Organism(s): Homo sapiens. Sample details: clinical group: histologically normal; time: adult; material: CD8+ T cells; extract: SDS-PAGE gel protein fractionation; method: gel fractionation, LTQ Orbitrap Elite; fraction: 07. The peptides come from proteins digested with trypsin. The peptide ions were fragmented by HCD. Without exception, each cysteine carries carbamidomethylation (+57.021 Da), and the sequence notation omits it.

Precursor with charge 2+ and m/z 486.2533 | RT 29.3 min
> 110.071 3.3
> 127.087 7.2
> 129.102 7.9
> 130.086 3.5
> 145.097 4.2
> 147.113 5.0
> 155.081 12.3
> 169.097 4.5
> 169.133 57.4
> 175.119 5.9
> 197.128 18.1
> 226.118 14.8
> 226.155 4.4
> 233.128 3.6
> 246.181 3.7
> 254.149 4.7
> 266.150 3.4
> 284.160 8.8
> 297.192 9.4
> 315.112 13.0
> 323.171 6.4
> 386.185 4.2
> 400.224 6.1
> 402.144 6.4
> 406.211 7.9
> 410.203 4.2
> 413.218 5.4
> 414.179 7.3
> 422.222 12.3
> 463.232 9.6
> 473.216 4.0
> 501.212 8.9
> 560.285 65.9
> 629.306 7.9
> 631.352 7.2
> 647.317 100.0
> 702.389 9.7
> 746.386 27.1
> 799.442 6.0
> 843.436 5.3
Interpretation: AGPVSPGCVK
How sure: 99%
Chemical formula: C41H70N12O13S; Monoisotopic mass: 970.4906 Da; Explained intensity: 82%; Backbone bonds with an ion: 8 of 9; From protein: Protein mono-ADP-ribosyltransferase PARP10 (PARP10, Q53GL7); Protein's organism: Homo sapiens; Neutral mass: 970.492 Da; Stretches of unproven order: A1-G2
Peak assignments: 127.087 int GP-CO, 129.102 y1-H2O, 130.086 y1-NH3, 147.113 y1, 155.081 int GP, 169.133 int PV-CO, 197.128 int PV, 226.118 b3, 246.181 y2, 254.149 int GPV, 266.150 int PVS-H2O, 284.160 int PVS, 315.112 int PGC, 402.144 int SPGC, 406.211 y3, 413.218 y8-H2O 2+, 414.179 int PGCV, 422.222 y8 2+, 463.232 y4, 560.285 y5, 629.306 y6-H2O, 647.317 y6, 746.386 y7, 843.436 y8